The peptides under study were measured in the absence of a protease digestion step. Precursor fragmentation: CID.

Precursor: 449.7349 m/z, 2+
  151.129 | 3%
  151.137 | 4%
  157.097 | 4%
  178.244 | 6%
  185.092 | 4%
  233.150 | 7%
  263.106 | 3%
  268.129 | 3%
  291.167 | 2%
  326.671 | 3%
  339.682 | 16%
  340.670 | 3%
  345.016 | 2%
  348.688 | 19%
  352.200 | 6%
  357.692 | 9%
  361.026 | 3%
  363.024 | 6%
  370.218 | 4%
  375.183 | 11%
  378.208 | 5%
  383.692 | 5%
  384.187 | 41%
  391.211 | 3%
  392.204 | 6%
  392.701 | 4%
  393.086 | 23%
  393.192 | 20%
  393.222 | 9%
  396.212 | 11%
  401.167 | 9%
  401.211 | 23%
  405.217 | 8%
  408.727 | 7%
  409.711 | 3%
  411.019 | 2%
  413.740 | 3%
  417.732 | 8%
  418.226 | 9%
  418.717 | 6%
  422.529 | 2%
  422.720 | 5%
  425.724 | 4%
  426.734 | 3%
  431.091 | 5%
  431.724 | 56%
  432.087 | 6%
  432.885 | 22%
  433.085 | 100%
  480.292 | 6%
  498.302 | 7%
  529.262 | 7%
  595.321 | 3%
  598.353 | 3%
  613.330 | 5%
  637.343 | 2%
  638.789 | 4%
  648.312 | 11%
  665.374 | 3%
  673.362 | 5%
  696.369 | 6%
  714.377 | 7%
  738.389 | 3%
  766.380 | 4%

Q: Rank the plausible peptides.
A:
1) SPTDKHTL - 99%

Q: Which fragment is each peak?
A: b7^2+ at 384.187 | y6-H2O^2+ at 348.688 | b6-H2O at 648.312 | b7-H2O^2+ at 375.183 | y6^2+ at 357.692 | b4 at 401.167 | y2 at 233.150 | y6 at 714.377 | y4 at 498.302 | b5 at 529.262 | y3-H2O at 352.200 | y4-H2O at 480.292 | y6-H2O at 696.369 | y5 at 613.330 | a2 at 157.097 | b2 at 185.092 | b3-H2O at 268.129 | y5-H2O at 595.321

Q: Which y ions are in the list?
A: y2, y4, y5 and y6.

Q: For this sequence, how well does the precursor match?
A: With a calculated m/z of 449.7351, the error comes to -0.4 ppm.

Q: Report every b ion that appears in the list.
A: b2, b4, b5 and b7.